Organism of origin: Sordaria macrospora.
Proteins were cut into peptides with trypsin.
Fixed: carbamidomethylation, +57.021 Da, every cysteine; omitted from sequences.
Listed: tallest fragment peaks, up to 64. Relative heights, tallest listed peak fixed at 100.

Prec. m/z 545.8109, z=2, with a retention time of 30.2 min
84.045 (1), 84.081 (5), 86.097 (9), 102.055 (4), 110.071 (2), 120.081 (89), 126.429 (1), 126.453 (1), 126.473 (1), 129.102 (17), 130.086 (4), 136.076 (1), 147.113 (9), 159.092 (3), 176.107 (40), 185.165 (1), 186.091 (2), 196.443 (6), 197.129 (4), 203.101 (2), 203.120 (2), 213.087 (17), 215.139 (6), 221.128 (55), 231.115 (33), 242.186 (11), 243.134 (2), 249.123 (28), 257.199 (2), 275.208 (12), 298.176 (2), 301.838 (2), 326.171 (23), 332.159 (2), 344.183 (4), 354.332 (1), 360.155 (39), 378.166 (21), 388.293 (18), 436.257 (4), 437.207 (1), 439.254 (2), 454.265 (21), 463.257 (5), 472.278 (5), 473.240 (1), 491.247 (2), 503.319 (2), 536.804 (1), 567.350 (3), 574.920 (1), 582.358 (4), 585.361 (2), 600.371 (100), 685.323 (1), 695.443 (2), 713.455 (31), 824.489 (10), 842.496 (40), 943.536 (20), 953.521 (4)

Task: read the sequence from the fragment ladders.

Since the precursor at m/z 545.8109 has charge 2+, its neutral mass is 1089.607 Da.

y-ion series, C-terminus onward, starting at 19.018 (water plus a proton):
y1 147.113: +128.095 = K
y2 275.208: +128.095 = K
y3 388.293: +113.085 = L/I
y4 503.319: +115.026 = D
y5 600.371: +97.052 = P
y6 713.455: +113.084 = L/I
y7 842.496: +129.041 = E
y8 943.536: +101.040 = T
From the final y ion to the full peptide (MH+): 147.08 = F

b fragments, read from the N-terminus, starting with one proton (1.007):
b2 249.123: +248.116 = a gap that fits F + T (order open)
b3 378.166: +129.043 = E
b4 491.247: +113.081 = L/I

The peptide assignment is FTEIPDLKK, for which the calculated mass is 1089.607 Da. The masses do not tell L from I, so that choice is not read from the ladders.

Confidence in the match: 0.99
Marked peaks:
| m/z | ion |
|---|---|
| 84.045 | Imm-E-H2O |
| 84.081 | Imm-K-NH3 |
| 86.097 | Imm-L/I |
| 102.055 | Imm-E |
| 120.081 | Imm-F |
| 129.102 | y1-H2O |
| 130.086 | y1-NH3 |
| 147.113 | y1 |
| 213.087 | int PD |
| 215.139 | int EI-CO |
| 221.128 | a2 |
| 231.115 | b2-H2O |
| 242.186 | int LK |
| 243.134 | int EI |
| 249.123 | b2 |
| 257.199 | y2-H2O |
| 275.208 | y2 |
| 326.171 | int IPD |
| 344.183 | int TEI |
| 360.155 | b3-H2O |
| 378.166 | b3 |
| 388.293 | y3 |
| 439.254 | int IPDL |
| 454.265 | int PDLK |
| 463.257 | a4 |
| 472.278 | y8++ |
| 473.240 | b4-H2O |
| 491.247 | b4 |
| 503.319 | y4 |
| 536.804 | p-H2O++ |
| 582.358 | y5-H2O |
| 600.371 | y5 |
| 685.323 | b6-H2O |
| 695.443 | y6-H2O |
| 713.455 | y6 |
| 824.489 | y7-H2O |
| 842.496 | y7 |
| 943.536 | y8 |